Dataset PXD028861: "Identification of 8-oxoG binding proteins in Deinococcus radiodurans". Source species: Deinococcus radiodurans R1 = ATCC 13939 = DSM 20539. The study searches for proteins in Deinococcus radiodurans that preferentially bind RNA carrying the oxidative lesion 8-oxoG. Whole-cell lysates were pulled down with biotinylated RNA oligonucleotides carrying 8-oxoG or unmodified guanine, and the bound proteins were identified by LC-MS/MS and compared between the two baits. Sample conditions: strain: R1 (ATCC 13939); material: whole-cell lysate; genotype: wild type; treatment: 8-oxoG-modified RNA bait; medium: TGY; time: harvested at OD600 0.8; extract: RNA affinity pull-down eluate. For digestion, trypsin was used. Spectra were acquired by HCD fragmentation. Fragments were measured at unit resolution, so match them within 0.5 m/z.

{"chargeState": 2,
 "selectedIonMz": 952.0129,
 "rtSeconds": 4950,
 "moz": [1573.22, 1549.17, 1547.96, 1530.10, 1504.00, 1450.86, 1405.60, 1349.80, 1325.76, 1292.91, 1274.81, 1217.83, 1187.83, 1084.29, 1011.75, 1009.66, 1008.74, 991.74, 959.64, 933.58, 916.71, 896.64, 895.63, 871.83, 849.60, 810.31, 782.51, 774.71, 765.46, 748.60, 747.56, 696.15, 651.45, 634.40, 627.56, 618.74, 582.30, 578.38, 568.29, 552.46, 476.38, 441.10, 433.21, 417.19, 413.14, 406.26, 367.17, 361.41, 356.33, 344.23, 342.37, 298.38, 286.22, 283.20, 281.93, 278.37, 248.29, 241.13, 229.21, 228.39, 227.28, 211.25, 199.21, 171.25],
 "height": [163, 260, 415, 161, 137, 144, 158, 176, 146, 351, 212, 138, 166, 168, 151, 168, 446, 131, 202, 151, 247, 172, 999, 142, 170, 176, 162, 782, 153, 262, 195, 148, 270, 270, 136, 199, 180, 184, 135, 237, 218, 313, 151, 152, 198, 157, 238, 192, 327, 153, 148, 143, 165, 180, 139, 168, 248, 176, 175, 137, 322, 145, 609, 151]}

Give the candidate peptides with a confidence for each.
LIEPTGGQVIFNGTDITK (99%)

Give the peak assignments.
895.63 -> y8 or b9 | 774.71 -> y15^2 | 199.21 -> a2 | 1008.74 -> y9 or b10 | 1547.96 -> y15 | 1292.91 -> y12 | 356.33 -> b3 | 227.28 -> b2 | 634.40 -> y6 | 748.60 -> y7 | 248.29 -> y2 | 476.38 -> y4 | 1274.81 -> y12-H2O | 618.74 -> y11^2 | 361.41 -> y3 | 1349.80 -> y13 | 1450.86 -> y14 | 1217.83 -> y11-H2O | 991.74 -> b10-NH3 or y9-NH3

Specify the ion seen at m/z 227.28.
m/z 227.28 represents b2, namely the first 2 residues (LI), charge 1+.